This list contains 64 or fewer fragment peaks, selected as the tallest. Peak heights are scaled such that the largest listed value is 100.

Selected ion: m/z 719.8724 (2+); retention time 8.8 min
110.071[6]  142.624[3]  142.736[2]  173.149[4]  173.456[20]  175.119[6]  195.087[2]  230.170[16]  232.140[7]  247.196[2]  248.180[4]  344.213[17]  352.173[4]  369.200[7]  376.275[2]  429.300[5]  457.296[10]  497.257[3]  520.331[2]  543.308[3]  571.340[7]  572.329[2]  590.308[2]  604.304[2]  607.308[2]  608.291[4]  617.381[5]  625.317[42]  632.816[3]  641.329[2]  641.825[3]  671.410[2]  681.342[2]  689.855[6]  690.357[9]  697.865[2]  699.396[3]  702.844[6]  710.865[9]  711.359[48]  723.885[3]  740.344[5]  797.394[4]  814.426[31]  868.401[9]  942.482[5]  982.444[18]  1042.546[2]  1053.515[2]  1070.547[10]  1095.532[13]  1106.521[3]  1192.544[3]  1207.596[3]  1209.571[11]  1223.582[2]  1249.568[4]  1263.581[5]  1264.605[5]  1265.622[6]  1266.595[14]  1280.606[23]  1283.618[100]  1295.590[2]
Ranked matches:
1) [+229.1629]-NLNQDQQHGR 99%
Modified residues: a TMT 6/10/11-plex tag on the N-terminus; Molecular formula: C55[13C]4H96N21[15N]O20; Calculated monoisotopic mass: 1437.7276 Da; Error: +1.9 ppm; Explained intensity: 53%; Cleavages seen: 9 of 9; Source protein: Semenogelin-1 (SEMG1, P04279); Position in protein: 272-281; Protein's organism: Homo sapiens; Measured neutral mass: 1437.730 Da
Assigned peaks: prec-NH3++ at 711.359, y5 at 625.317, b5 at 814.426, y8 at 982.444, b1 at 344.213, cleaved tag at 230.170, y9 at 1095.532, b7 at 1070.547, b2 at 457.296, prec-H2O++ at 710.865, y7 at 868.401, y2 at 232.140, b3 at 571.340, y3 at 369.200, y1 at 175.119, imm H at 110.071, a2 at 429.300, b6 at 942.482, y6 at 740.344, y5-NH3 at 608.291, b5-NH3 at 797.394, y3-NH3 at 352.173, b8 at 1207.596, b4 at 699.396, b9++ at 632.816, y4 at 497.257, b8++ at 604.304, a7 at 1042.546, b7-NH3 at 1053.515, int(HG) at 195.087

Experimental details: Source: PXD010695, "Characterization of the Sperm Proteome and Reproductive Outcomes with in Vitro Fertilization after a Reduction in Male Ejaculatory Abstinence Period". Sample source (organism): Homo sapiens. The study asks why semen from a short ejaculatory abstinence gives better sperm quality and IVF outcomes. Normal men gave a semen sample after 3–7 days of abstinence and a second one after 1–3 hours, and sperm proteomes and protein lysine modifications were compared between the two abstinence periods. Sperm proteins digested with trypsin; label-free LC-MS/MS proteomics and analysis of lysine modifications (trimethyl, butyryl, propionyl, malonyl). Experimental condition: material: sperm from semen; clinical group: normal. The sample was digested using trypsin. Instrument: Orbitrap Fusion; fragmentation: HCD.